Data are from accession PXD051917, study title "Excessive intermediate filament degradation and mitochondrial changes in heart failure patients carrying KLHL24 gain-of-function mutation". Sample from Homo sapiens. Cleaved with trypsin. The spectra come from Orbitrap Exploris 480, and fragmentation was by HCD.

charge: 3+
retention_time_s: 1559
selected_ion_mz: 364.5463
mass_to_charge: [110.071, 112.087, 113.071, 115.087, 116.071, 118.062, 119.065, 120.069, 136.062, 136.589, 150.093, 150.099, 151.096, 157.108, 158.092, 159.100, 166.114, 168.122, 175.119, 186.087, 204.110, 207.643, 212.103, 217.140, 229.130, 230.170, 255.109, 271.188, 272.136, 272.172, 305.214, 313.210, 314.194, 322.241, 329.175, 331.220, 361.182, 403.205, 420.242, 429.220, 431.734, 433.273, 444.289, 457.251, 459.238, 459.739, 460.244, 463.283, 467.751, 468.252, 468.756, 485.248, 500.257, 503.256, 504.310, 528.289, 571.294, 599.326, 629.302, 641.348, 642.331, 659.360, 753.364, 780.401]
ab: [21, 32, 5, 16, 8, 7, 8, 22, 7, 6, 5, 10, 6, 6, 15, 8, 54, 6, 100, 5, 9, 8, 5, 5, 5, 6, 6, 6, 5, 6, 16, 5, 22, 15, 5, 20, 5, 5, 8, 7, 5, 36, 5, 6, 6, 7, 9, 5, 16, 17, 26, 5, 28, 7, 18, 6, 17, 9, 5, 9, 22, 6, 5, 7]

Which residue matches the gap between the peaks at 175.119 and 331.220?
The observed gap, 156.101, agrees with the residue mass of arginine (R), 156.101.

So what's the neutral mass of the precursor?
(m/z − 1.00728) × 3 = 1090.617 Da.

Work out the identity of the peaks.
112.087 is immonium R-NH3, 157.108 is y1-H2O, 158.092 is y1-NH3, 166.114 is y2++, 175.119 is y1, 272.136 is internal DR, 305.214 is tag ion, 313.210 is y2-H2O, 314.194 is y2-NH3, 331.220 is y2, 429.220 is y3-NH3, 433.273 is b1, 500.257 is y4-NH3, 504.310 is b2, 571.294 is y5-NH3, 641.348 is y6-H2O, 642.331 is y6-NH3, 659.360 is y6

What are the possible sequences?
(tmtpro)-QAAADRR (prob. 0.95)

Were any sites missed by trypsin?
The peptide has 1, after R6.